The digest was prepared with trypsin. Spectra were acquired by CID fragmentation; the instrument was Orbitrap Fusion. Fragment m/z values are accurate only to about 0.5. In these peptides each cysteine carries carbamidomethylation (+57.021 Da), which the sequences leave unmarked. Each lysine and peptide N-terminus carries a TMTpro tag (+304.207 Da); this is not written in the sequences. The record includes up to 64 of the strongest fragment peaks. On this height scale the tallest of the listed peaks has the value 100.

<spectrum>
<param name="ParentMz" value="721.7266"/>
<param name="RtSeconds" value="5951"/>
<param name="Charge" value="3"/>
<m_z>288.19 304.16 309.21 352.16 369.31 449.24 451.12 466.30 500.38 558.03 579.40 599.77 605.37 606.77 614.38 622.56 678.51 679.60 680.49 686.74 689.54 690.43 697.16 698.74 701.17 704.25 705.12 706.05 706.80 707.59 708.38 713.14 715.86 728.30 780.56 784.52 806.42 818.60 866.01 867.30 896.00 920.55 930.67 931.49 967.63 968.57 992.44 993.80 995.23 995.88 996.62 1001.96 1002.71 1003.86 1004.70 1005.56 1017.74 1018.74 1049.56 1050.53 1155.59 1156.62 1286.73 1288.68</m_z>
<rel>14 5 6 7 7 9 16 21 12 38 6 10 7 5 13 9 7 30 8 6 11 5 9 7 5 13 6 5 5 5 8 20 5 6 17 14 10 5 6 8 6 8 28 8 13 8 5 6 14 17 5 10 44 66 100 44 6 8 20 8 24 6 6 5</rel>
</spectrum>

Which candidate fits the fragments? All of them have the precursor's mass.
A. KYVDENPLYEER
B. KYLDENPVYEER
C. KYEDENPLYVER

A fits best. In terms of matched b and y ions, the counts are 15 for A, 8 for B and 6 for C.

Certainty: near certain, 99%
Identified fragments:
- y(2), 304.16
- b(1)++, 369.31
- b(2)++, 451.12
- b(3)++, 500.38
- b(4)++, 558.03
- b(5)++, 622.56
- b(6)++, 679.60
- precursor-H2O+++, 715.86
- b(8)++, 784.52
- y(6), 806.42
- b(9)++, 866.01
- y(7), 920.55
- b(10)++, 930.67
- b(11)++, 995.23
- y(8), 1049.56
- y(8) isotope, 1050.53